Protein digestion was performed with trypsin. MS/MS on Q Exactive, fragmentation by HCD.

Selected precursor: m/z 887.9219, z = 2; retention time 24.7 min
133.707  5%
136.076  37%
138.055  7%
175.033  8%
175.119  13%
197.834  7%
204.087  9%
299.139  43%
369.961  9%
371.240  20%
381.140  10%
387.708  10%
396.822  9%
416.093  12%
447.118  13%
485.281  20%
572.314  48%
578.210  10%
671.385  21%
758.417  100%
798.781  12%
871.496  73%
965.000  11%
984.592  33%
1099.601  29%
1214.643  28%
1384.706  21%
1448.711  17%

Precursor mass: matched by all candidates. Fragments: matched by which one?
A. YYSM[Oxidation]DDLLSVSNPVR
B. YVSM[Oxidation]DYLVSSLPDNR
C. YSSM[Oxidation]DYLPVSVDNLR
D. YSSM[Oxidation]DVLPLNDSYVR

A, peptide YYSM[Oxidation]DDLLSVSNPVR. Matching the b and y ions to the spectrum gives 11 for A, 1 for B, 1 for C and 1 for D.

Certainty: high
Fragment ions:
758.417 y7+
871.496 y8+
572.314 y5+
299.139 a2+
136.076 imm(Y)
984.592 y9+
1099.601 y10+
1214.643 y11+
1384.706 y13-CH4SO+
671.385 y6+
485.281 y4+
371.240 y3+
1448.711 y13+
175.119 y1+